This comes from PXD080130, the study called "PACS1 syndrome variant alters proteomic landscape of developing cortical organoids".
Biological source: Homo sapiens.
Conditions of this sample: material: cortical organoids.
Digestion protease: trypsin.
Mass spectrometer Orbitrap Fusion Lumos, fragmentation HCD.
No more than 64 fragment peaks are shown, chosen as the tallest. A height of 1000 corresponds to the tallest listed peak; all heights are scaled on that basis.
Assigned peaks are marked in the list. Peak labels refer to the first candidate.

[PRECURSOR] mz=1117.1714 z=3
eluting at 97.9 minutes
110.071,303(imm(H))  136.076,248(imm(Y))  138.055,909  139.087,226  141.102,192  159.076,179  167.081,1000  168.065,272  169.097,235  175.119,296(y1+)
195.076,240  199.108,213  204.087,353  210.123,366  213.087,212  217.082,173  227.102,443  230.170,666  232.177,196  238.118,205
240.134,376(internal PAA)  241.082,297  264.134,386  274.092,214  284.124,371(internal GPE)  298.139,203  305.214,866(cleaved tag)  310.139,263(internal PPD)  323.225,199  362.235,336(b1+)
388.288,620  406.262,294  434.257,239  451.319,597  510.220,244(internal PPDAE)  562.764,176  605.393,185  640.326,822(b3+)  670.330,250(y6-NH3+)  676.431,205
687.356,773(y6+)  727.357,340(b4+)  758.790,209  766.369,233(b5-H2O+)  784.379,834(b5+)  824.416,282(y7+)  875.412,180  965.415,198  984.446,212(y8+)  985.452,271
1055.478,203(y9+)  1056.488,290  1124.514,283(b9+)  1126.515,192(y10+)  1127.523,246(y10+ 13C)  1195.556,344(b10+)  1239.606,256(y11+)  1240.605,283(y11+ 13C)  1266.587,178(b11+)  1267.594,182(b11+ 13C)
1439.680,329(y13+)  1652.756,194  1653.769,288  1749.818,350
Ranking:
* [TMTpro]-GYDSGPEGGAAAS[Phospho]PPPDAELAAC[Carbamidomethyl]HPAAWSR (firm, 99%)
Chemical formula: C135[13C]7H211N38[15N]2O50PS | Mass error: +2.7 ppm | Matched intensity: 45% | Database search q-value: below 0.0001 | Source protein: Proline-rich protein 36 (PRR36, Q9H6K5) | Location: 1135-1164